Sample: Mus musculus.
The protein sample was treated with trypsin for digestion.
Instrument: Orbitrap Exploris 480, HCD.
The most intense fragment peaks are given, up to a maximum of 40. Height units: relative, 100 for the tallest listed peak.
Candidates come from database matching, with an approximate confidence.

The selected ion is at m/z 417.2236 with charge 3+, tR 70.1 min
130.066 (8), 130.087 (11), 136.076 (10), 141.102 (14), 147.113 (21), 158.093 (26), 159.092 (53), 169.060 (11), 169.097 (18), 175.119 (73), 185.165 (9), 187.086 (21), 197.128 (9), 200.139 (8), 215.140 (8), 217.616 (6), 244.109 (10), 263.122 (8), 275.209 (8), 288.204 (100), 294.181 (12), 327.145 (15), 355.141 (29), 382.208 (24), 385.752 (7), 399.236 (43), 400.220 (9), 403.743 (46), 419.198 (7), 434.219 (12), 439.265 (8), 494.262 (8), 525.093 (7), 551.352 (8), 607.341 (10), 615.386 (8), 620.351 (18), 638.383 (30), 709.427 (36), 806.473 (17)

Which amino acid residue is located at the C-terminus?
K (lysine).

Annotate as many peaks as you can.
y1 at 147.113, y2 at 275.209, y4 at 551.352, y5 at 638.383, y6 at 709.427, y7 at 806.473, y7^2 at 403.743, y8^2 at 439.265, y1-NH3 at 130.087, b2-H2O at 169.060, b3-H2O at 355.141, imm Y at 136.076, imm W at 159.092

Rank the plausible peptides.
1) EGWAPASYLKK	very high, 99%

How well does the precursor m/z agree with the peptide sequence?
Taking 417.2240 as the calculated m/z, the error equals -1.0 ppm.

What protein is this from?
SH3 and PX domain-containing protein 2B (Sh3pxd2b, A2AAY5), residues 267 to 277; the same sequence is also encoded elsewhere (other genes: 1).

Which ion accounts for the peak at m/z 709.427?
Assignment for m/z 709.427: y6, i.e. the last 6 residues (ASYLKK), charge 1+.